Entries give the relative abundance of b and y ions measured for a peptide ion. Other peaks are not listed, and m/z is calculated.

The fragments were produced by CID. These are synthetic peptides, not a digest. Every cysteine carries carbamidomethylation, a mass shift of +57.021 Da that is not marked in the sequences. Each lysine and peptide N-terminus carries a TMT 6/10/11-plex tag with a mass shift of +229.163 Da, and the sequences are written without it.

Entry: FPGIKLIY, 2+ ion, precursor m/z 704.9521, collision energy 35
377.239:460 = b1
474.291:10 = b2
501.331:260 = b5++
516.836:90 = y7++
531.313:30 = b3
557.873:699 = b6++
614.415:999 = b7++
644.397:40 = b4
765.507:80 = y4
878.591:30 = y5
935.613:40 = y6
1032.666:999 = y7

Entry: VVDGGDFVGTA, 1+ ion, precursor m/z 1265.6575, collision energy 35
428.307:170 = b2
543.334:999 = b3
600.355:40 = b4
657.377:20 = b5
772.404:500 = b6
838.358:30 = y9
919.472:280 = b7
937.426:50 = y10
1018.541:490 = b8
1075.562:140 = b9
1176.610:140 = b10

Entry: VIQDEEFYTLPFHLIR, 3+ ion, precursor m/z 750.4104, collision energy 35
269.677:10 = y4++
288.203:20 = y2
329.239:10 = b1
391.737:130 = y6++
401.287:40 = y3
442.323:30 = b2
448.279:50 = y7++
498.803:30 = y8++
538.346:70 = y4
570.381:60 = b3
580.335:70 = y9++
653.869:80 = y10++
685.408:120 = b4
718.390:20 = y11++
782.467:999 = y6
814.451:80 = b5
895.551:150 = y7
924.972:20 = b13++
943.493:410 = b6
981.514:60 = b14++
996.599:210 = y8
1038.056:90 = b15++
1090.562:280 = b7
1159.662:70 = y9
1253.625:40 = b8
1306.731:10 = y10
1354.673:30 = b9
1467.757:30 = b10

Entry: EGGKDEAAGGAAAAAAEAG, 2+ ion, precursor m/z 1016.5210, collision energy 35
359.213:20 = b1
416.234:20 = b2
473.256:90 = b3
489.230:10 = y6
560.267:10 = y7
631.305:20 = y8
637.343:20 = b9++
665.854:150 = b10++
701.372:240 = b11++
702.342:120 = y9
736.891:470 = b12++
759.363:20 = y10
772.409:649 = b13++
780.397:10 = y16++
807.928:839 = b14++
808.908:539 = y17++
816.385:30 = y11
830.514:70 = b4
837.418:10 = y18++
843.447:999 = b15++
878.965:110 = b16++
887.422:40 = y12
945.541:500 = b5
958.459:30 = y13
1074.583:40 = b6
1087.501:10 = y14
1145.620:40 = b7
1202.528:10 = y15
1216.657:60 = b8
1273.679:20 = b9
1330.700:20 = b10
1401.737:20 = b11
1472.775:30 = b12
1543.812:20 = b13
1616.808:20 = y17
1673.829:10 = y18

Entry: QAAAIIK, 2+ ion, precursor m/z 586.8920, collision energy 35
358.229:370 = b1
372.763:10 = y5++
376.276:999 = y1
429.266:270 = b2
489.360:619 = y2
500.303:370 = b3
571.340:450 = b4
602.444:220 = y3
673.481:320 = y4
684.424:450 = b5
744.518:380 = y5
797.508:270 = b6
815.555:769 = y6

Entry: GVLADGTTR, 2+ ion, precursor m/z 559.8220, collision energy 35
175.119:40 = y1
276.167:10 = y2
287.192:50 = b1
377.214:10 = y3
386.260:100 = b2
416.730:80 = y8++
434.236:999 = y4
499.344:140 = b3
549.263:90 = y5
570.381:130 = b4
620.300:50 = y6
685.408:989 = b5
733.384:70 = y7
742.430:50 = b6
832.452:20 = y8
843.477:50 = b7
944.525:40 = b8

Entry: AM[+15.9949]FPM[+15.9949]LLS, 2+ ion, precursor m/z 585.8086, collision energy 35
576.306:999 = y5
595.311:133 = b3
839.399:133 = b5
952.483:466 = b6

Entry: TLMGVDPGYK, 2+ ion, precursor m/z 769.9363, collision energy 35
331.218:30 = b1
376.276:50 = y1
444.302:50 = b2
539.339:20 = y2
575.342:50 = b3
632.364:40 = b4
693.413:999 = y4
731.432:60 = b5
808.440:50 = y5
846.459:879 = b6
964.530:60 = y7
1000.534:20 = b8
1095.571:40 = y8
1163.597:30 = b9
1208.655:20 = y9

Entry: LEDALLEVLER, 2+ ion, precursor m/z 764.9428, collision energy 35
304.162:10 = y2
343.254:120 = b1
417.246:20 = y3
472.297:160 = b2
516.314:330 = y4
587.324:999 = b3
645.357:60 = y5
658.361:200 = b4
758.441:50 = y6
771.445:270 = b5
871.525:70 = y7
884.529:220 = b6
942.562:939 = y8
1013.572:450 = b7
1057.589:200 = y9
1112.640:200 = b8
1186.631:180 = y10
1225.724:80 = b9
1354.767:140 = b10